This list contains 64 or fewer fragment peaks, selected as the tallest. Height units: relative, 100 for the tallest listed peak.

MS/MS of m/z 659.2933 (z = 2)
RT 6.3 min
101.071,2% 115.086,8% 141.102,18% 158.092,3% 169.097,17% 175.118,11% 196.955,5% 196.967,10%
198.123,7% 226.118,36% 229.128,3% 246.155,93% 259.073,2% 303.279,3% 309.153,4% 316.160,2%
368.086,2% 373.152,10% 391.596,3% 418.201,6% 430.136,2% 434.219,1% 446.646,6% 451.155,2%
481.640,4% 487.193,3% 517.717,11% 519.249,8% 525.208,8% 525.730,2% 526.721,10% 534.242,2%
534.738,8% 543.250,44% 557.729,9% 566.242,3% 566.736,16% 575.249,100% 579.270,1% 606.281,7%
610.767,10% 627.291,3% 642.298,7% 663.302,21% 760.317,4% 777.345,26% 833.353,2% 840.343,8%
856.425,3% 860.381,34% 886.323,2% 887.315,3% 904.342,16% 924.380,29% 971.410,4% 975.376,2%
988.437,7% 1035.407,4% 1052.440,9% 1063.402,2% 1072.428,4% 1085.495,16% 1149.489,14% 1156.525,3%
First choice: PAPQM[Oxidation]NGSTGDAR
Confidence in the match: 0.99
Other possibilities: nothing close
Mods: oxidation on M5; Chemical formula: C51H84N18O21S; Monoisotopic mass: 1316.5779 Da; Organism: Homo sapiens; Residues the ladder does not order: G10-D11
Identified fragments:
immonium Q	101.071
a2+	141.102
y1-NH3+	158.092
b2+	169.097
y1+	175.118
internal PQ-CO	198.123
internal PQ	226.118
y2-NH3+	229.128
y2+	246.155
internal PQM[Oxidation]	373.152
y4+	418.201
internal PQM[Oxidation]N	487.193
y10-H2O++	517.717
y5+	519.249
y10++	526.721
y11-CH4SO++	543.250
y11-H2O++	566.242
y11-NH3++	566.736
y11++	575.249
y6+	606.281
y12++	610.767
precursor-CH4SO++	627.291
y7+	663.302
y8-NH3+	760.317
y8+	777.345
y9-CH4SO+	860.381
y9+	924.380
y10-CH4SO+	988.437
y10-NH3+	1035.407
y10+	1052.440
b11+	1072.428
y11-CH4SO+	1085.495
y11+	1149.489
y12-CH4SO+	1156.525

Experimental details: The biological source of the sample is Homo sapiens. Sample conditions: strain: HEK293; material: cells; extract: total proteome; method: SILAC labelling; fraction: 14. Digestion was done with trypsin. Fragmentation mode: HCD.